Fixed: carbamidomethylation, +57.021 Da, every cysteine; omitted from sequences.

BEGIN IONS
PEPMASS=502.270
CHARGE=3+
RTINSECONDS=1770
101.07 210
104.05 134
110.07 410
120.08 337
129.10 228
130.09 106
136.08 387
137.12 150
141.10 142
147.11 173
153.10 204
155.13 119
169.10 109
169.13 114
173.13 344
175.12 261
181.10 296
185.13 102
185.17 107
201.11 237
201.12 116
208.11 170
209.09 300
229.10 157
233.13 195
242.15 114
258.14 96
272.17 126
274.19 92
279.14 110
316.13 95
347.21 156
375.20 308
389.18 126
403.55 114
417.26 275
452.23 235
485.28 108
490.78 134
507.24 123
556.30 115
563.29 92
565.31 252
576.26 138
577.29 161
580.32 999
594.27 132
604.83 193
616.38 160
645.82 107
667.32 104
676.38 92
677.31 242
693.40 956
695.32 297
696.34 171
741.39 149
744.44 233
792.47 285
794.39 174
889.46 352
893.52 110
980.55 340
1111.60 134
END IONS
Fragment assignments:
147.11 y1
417.26 y3
580.32 y4
693.40 y5
347.21 y5^2
792.47 y6
893.52 y7
980.55 y8
490.78 y8^2
1111.60 y9
556.30 y9^2
604.83 y10^2
403.55 y10^3
129.10 y1-18
130.09 y1-17
563.29 y4-17
676.38 y5-17
208.11 b2-18
209.09 b2-17
279.14 b3-18
507.24 b5-18
594.27 b6-18
695.32 b7-18
794.39 b8-18
101.07 a1
141.10 internal PA-28
169.10 internal PA
173.13 internal TV-28
201.11 internal PM-28
201.12 internal TV
229.10 internal PM
316.13 internal PMS
104.05 Imm-M
136.08 Imm-Y
Best hit: QPAPMSTVLYNRK
How sure: almost certain
Chemical formula: C66H109N19O19S
Calculated mass: 1503.7868 Da
Matched intensity: 58%
Cleavages seen: 9 of 12
Source protein: NudC domain-containing protein 1 (NUDCD1, Q96RS6)
Species: Homo sapiens
Precursor neutral mass: 1503.788 Da
Order taken from the database: Q1-A3, N11-R12

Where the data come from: The sample under study is from Homo sapiens. Proteolysis: trypsin. Fragmentation = HCD.